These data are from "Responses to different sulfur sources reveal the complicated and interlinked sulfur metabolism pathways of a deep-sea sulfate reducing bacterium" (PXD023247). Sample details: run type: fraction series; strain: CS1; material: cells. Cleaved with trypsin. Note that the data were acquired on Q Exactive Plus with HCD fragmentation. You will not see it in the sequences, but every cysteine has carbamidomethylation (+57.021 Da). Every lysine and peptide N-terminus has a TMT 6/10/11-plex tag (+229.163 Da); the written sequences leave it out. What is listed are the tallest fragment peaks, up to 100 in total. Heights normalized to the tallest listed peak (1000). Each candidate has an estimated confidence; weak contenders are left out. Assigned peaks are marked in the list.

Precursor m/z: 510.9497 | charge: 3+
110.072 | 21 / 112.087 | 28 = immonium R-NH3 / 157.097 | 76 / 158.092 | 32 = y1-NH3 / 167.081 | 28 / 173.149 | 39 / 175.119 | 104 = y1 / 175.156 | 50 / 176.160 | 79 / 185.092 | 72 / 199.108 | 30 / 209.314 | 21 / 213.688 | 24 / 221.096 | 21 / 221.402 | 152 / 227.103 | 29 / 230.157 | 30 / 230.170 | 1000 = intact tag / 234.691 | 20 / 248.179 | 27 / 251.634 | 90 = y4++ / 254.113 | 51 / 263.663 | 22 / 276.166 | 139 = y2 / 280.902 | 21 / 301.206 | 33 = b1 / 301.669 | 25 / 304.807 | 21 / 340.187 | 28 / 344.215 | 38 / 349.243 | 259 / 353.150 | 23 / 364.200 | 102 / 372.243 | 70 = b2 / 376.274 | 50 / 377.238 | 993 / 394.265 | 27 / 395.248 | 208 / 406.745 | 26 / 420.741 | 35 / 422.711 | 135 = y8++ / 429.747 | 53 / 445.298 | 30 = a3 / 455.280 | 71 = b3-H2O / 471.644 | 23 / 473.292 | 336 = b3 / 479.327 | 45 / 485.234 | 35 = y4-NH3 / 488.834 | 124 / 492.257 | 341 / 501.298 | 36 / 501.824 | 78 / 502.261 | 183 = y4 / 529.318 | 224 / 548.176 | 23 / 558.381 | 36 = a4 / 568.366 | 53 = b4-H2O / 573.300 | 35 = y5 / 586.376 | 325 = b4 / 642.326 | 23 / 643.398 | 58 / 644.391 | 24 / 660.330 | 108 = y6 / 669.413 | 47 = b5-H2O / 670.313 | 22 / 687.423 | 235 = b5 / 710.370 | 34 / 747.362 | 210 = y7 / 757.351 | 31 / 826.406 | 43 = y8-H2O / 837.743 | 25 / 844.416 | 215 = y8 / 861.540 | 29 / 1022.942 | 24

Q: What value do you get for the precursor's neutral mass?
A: The neutral mass is 1529.827 Da, from (m/z − 1.00728) × 3.

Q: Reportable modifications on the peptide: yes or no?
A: Negative.

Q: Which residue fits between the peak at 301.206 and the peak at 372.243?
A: Difference 71.037, in line with alanine (A) (residue mass 71.037).

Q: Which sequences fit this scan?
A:
1. AATITPSSAPETR 99%

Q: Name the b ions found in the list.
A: b1, b2, b3, b4 and b5.

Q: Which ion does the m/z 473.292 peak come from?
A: The identity of the m/z 473.292 peak is b3: the first 3 residues (AAT), charge 1+.